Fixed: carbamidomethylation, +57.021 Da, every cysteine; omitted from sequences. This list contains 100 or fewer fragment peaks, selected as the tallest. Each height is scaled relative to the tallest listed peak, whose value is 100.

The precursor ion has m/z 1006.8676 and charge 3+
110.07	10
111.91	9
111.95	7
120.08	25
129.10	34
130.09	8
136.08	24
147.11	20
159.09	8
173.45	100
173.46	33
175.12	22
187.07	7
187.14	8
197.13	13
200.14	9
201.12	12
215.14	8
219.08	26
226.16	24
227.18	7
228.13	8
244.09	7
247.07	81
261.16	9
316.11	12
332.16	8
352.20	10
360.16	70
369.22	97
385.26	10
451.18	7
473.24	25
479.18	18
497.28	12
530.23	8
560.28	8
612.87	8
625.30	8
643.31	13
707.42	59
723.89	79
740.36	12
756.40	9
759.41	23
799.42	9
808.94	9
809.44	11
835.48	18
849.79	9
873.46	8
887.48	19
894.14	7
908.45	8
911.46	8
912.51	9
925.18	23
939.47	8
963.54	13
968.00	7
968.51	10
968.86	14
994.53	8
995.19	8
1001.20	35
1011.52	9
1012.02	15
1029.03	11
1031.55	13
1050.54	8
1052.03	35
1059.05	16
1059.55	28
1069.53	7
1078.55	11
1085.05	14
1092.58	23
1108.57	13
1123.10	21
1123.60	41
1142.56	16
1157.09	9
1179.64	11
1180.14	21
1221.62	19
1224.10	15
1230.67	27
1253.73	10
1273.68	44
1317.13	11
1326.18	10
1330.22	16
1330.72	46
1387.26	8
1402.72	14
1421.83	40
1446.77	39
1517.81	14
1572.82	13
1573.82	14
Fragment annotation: 175.12 (y1 +R) | 369.22 (y3 +PP) | 497.28 (y4 +Q) | 707.42 (y6 +PL) | 835.48 (y7 +Q) | 963.54 (y8 +Q) | 1092.58 (y9 +E) | 1221.62 (y10 +E) | 1446.77 (y12 +PK) | 723.89 (y12 2+) | 1517.81 (y13 +A) | 759.41 (y13 2+) | 808.94 (y14 2+ +V) | 873.46 (y15 2+ +E) | 994.53 (y17 2+ +LE) | 1059.05 (y18 2+ +E) | 1123.10 (y19 2+ +K) | 1179.64 (y20 2+ +L) | 1330.22 (y23 2+ +LST) | 247.07 (b2 +DM) | 360.16 (b3 +I) | 473.24 (b4 +L) | 560.28 (b5 +S) | 1031.55 (b9) | 1273.68 (b11 +LE) | 1402.72 (b12 +E) | 1572.82 (b14 +VA) | 352.20 (y3-NH3) | 1050.54 (y18-NH3 2+) | 643.31 (b6-H2O) | 756.40 (b7-H2O) | 219.08 (a2) | 332.16 (a3) | 1001.20 (parent-NH3 3+) | 187.14 (TL-CO internal) | 197.13 (TL-H2O internal) | 201.12 (LS internal) | 215.14 (TL internal) | 226.16 (PK internal) | 227.18 (IL internal) | 740.36 (PKEEQQ internal) | 809.44 (y14 2+ M+1) | 1059.55 (y18 2+ M+1) | 1123.60 (y19 2+ M+1) | 1180.14 (y20 2+ M+1) | 1330.72 (y23 2+ M+1) | 1573.82 (b14 M+1)
Sequences that fit:
  DMILSTLKELEEVAPKEEQQPLQPPR - secure
PTMs: none; Elemental formula: C132H220N34O44S; Calculated monoisotopic mass: 3017.5743 Da; Precursor mass error: +2.2 ppm; Matched intensity: 59%; Protein match: Campylobacter invasion antigen D C-terminal domain-containing protein (SMUL_2154, A0AA86E341); Observed mass: 3017.581 Da; Order not shown by the fragments: D1-M2, L10-E11, P15-K16, P21-L22
Likely also present: ADEYIPAPLPLTIELETK, charge 2, m/z 1007.05; its peaks: 147.11 (y1) | 187.07 (b2) | 316.11 (b3) | 479.18 (b4) | 1253.73 (y11) | 1421.83 (y13)

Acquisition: The study's record names Sulfurospirillum multivorans and Sulfurospirillum cavolei NBRC 109482. Proteomics of Sulfurospirillum multivorans and Sulfurospirillum cavolei to study fermentative hydrogen production. Cells were grown on pyruvate alone (fermentation) or pyruvate with fumarate as electron acceptor (respiration), and their proteomes were compared to identify the hydrogenase and enzymes involved in fermentation. The sample: material: cells; extract: crude extract, short SDS gel cleanup. The enzyme used for digestion was trypsin. For these measurements the instrument was Orbitrap Fusion and fragmentation was done by HCD.